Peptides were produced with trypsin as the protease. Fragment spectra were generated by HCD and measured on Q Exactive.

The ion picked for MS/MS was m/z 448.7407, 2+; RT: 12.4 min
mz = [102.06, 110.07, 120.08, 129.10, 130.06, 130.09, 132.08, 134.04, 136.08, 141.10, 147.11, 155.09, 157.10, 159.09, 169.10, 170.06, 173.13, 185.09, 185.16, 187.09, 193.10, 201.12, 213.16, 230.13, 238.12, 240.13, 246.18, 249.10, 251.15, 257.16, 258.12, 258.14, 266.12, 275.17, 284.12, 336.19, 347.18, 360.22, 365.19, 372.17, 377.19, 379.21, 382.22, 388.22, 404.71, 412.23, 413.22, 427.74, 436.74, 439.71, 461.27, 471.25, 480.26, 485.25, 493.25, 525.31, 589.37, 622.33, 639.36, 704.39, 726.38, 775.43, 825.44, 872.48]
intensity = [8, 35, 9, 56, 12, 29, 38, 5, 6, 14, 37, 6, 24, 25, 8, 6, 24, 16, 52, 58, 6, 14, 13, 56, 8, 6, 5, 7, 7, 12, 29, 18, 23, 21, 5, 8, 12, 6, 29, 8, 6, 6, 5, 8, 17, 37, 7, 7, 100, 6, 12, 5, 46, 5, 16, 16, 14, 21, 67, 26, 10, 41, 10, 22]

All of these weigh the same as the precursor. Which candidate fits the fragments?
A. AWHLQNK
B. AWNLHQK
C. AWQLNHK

The answer is AWNLHQK, option B.

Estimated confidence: very strong, 99%
Fragment assignments: 147.11 -> y1, 275.17 -> y2, 412.23 -> y3, 525.31 -> y4, 639.36 -> y5, 825.44 -> y6, 413.22 -> y6++, 258.12 -> b2, 372.17 -> b3, 485.25 -> b4, 129.10 -> y1-H2O, 130.09 -> y1-NH3, 257.16 -> y2-H2O, 258.14 -> y2-NH3, 622.33 -> y5-NH3, 404.71 -> y6-NH3++, 230.13 -> a2, 365.19 -> NLH internal, 379.21 -> LHQ internal, 493.25 -> NLHQ internal, 110.07 -> immonium H, 159.09 -> immonium W